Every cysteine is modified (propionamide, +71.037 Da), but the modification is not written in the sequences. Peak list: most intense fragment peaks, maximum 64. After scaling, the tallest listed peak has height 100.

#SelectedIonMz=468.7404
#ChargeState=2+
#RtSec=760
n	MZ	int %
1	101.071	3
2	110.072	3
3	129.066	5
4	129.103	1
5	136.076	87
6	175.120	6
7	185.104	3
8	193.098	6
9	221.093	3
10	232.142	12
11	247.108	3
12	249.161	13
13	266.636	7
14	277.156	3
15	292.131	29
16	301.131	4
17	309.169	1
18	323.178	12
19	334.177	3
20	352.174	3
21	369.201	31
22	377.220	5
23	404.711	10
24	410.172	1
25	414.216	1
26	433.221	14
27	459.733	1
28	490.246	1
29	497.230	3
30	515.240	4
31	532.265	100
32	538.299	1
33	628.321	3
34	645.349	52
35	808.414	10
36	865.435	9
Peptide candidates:
1. AGYIYHGR 80%
2. AGYLYHGR 15%
Leucine and isoleucine cannot be told apart here.
Interpreted peaks (top candidate): 532.27 -> y4; 136.08 -> imm Y; 645.35 -> y5; 369.20 -> y3; 292.13 -> b3; 433.22 -> y7^2; 249.16 -> internal YI-CO; 323.18 -> y5^2; 232.14 -> y2; 808.41 -> y6; 404.71 -> y6^2; 865.44 -> y7; 266.64 -> y4^2; 175.12 -> y1; 193.10 -> internal GY-CO; 129.07 -> b2; 301.13 -> internal YH; 515.24 -> y4-NH3; 101.07 -> a2; 110.07 -> imm H; 221.09 -> internal GY; 352.17 -> y3-NH3; 277.16 -> internal YI; 334.18 -> internal GYI; 628.32 -> y5-NH3; 459.73 -> parent-H2O^2; 414.22 -> internal IYH

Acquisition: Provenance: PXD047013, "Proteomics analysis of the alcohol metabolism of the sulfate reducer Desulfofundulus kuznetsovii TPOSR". The sample was sourced from Desulfofundulus sp. TPOSR. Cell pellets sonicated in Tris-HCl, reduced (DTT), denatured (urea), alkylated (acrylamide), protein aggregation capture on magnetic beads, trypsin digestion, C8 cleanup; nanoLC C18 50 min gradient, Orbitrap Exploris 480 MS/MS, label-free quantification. Experimental condition: strain: TPOSR (DSM 110707); genome: GCF_011393055.1; material: cells; treatment: lactate (20 mM) as electron donor; time: mid-exponential phase. Peptides were produced with trypsin as the protease. For these measurements the instrument was Orbitrap Exploris 480 and fragmentation was done by HCD.